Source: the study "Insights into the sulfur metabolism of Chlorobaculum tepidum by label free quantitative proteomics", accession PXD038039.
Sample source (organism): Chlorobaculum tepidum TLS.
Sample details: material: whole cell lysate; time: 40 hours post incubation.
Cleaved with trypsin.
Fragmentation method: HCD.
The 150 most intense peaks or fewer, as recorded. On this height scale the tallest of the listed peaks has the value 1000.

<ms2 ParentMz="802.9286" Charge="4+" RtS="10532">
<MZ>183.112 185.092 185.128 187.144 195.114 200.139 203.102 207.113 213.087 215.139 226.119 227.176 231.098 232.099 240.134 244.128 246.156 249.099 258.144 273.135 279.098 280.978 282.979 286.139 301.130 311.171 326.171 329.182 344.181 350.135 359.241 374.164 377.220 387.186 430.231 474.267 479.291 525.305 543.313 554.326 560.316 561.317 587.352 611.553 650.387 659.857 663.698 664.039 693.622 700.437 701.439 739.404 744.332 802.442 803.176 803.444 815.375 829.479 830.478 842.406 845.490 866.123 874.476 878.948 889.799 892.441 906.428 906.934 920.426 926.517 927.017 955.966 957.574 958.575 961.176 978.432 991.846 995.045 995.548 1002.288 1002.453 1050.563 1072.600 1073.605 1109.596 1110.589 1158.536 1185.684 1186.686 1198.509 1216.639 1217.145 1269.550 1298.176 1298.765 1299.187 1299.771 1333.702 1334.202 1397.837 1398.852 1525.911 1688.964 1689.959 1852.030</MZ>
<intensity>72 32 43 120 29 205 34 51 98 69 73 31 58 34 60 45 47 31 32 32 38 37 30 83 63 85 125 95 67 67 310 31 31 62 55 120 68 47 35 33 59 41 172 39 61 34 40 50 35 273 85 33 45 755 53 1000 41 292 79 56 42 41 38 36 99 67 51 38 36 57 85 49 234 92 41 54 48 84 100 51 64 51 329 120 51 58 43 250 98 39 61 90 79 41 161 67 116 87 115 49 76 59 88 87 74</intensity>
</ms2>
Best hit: AKETIAYDVTQHYYQVLLDKELLDIAR
Confidence: 99%
Theoretical neutral mass: 3207.6816 Da | Matched intensity: 62% | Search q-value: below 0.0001 | From protein: Outer membrane efflux protein, putative (CT1347, Q8KCR6) | Measured neutral mass: 3207.685 Da
Fragment annotation:
mz,ion
183.112,b2-NH3
185.128,internal IA
187.144,internal TI-CO
200.139,b2
203.102,internal ET-CO
213.087,internal ET-H2O
215.139,internal TI
227.176,internal LL
231.098,internal ET
240.134,internal KE-H2O
244.128,internal DK
246.156,y2
258.144,internal KE
273.135,internal HY-CO
279.098,internal YD
301.130,internal HY
311.171,b3-H2O
326.171,internal ETI-H2O
329.182,b3
344.181,internal ETI
350.135,internal AYD
359.241,y3
430.231,b4
474.267,y4
479.291,y8++
525.305,b5-H2O
543.313,b5
587.352,y5
663.698,y16+++
700.437,y6
701.439,y6 13C
829.479,y7
830.478,y7 13C
842.406,b14++
892.441,b8
906.428,b15++
906.934,b15++ 13C
926.517,y15++
927.017,y15++ 13C
955.966,b16++
957.574,y8
958.575,y8 13C
995.045,y16++
995.548,y16++ 13C
1050.563,y17-NH3++
1072.600,y9
1073.605,y9 13C
1109.596,y18++
1185.684,y10
1186.686,y10 13C
1216.639,y20++
1217.145,y20++ 13C
1298.176,y21++
1298.765,y11
1299.771,y11 13C
1333.702,y22++
1334.202,y22++ 13C
1397.837,y12
1398.852,y12 13C
1688.964,y14
1689.959,y14 13C
1852.030,y15